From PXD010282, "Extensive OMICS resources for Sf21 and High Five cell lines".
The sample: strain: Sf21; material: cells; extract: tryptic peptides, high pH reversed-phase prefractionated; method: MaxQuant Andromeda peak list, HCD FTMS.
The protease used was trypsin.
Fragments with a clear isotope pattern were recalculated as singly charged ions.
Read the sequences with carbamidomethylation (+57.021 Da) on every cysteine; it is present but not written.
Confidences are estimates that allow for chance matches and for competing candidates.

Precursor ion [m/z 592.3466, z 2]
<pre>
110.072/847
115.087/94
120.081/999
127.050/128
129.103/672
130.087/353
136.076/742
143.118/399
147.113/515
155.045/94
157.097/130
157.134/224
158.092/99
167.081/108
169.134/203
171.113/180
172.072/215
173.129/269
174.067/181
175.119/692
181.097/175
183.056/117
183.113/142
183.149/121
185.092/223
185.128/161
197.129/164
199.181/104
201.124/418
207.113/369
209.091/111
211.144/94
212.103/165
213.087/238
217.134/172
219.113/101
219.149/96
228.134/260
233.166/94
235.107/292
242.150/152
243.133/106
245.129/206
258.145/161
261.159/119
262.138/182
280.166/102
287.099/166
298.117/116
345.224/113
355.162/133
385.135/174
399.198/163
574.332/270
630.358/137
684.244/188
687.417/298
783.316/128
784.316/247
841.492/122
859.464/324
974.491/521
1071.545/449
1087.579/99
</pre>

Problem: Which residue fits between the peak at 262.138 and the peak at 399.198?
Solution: Spacing 137.060 -> histidine (H), residue mass 137.059.

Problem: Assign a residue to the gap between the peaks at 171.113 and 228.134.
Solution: The gap is 57.021, which matches glycine (G), residue mass 57.021.

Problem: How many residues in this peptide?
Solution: Peptide length = 11 residues.

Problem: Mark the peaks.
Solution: 147.11: y1; 262.14: y2; 399.20: y3; 171.11: b2; 228.13: b3; 129.10: y1-18; 130.09: y1-17; 143.12: a2; 110.07: Imm-H; 120.08: Imm-F

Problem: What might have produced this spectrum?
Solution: AVGAFILLHDK
Probability: 95%

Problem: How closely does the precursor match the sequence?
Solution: From the calculated m/z, 592.3453, an error of +2.2 ppm follows.

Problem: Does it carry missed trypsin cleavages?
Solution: None.